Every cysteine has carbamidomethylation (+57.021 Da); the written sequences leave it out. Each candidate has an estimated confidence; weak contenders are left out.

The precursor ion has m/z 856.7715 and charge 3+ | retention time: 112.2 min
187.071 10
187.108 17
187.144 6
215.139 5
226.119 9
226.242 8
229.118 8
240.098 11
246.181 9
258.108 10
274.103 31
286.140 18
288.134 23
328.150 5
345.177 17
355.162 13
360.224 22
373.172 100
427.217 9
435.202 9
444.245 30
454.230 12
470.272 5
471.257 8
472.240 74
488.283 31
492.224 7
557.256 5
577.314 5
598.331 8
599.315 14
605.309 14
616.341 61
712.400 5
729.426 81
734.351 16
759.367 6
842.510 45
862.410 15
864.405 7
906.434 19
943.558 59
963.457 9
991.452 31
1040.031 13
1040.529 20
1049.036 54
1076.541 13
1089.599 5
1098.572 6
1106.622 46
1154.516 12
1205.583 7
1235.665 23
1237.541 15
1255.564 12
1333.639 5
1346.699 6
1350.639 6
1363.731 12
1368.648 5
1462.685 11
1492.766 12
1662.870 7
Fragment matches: [(187.071, "GE internal"), (187.108, "b2"), (187.144, "TL-CO internal"), (215.139, "TL internal"), (226.119, "b3-H2O"), (229.118, "EV internal"), (240.098, "EQ-H2O internal"), (246.181, "y2"), (258.108, "EQ internal"), (274.103, "SGE internal"), (286.140, "GEV internal"), (288.134, "PW[Trp->Kynurenin] internal"), (345.177, "a4"), (355.162, "b4-H2O"), (360.224, "y3"), (373.172, "b4"), (435.202, "PW[Trp->Kynurenin]F internal"), (444.245, "a5"), (454.230, "b5-H2O"), (470.272, "y4-H2O"), (471.257, "y4-NH3"), (472.240, "b5"), (488.283, "y4"), (492.224, "PW[Trp->Kynurenin]FG internal"), (599.315, "y5-NH3"), (605.309, "PW[Trp->Kynurenin]FGI internal"), (616.341, "y5"), (712.400, "y6-NH3"), (729.426, "y6"), (734.351, "PW[Trp->Kynurenin]FGIE internal"), (759.367, "b7"), (842.510, "y7"), (906.434, "b8"), (943.558, "y8"), (963.457, "b9"), (1040.031, "y17-H2O²⁺"), (1040.529, "y17-NH3²⁺"), (1049.036, "y17²⁺"), (1076.541, "b10"), (1089.599, "y9-NH3"), (1098.572, "y18²⁺"), (1106.622, "y9"), (1205.583, "b11"), (1235.665, "y10"), (1333.639, "b12"), (1346.699, "y11-NH3"), (1363.731, "y11"), (1462.685, "b13"), (1492.766, "y12"), (1662.870, "y14")]
Candidate: VSGEVPW[Trp->Kynurenin]FGIEQEYTLLQQNVK
Assignment confidence: 90%
PTMs: oxidation to kynurenine on W7
Formula: C117H178N28O37
Explained intensity: 88%
Precursor neutral mass: 2567.293 Da

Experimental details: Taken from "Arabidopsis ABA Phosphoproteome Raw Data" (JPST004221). Taxonomy: Arabidopsis thaliana. Experimental condition: strain: Col-0; genotype: wild type; material: shoot; treatment: abscisic acid (ABA); dose: 50 µM; time: 90 min; extract: phosphopeptide enrichment (HAMMOC). Protein cleavage by trypsin. The instrument in this experiment was Q Exactive; ions were fragmented by HCD.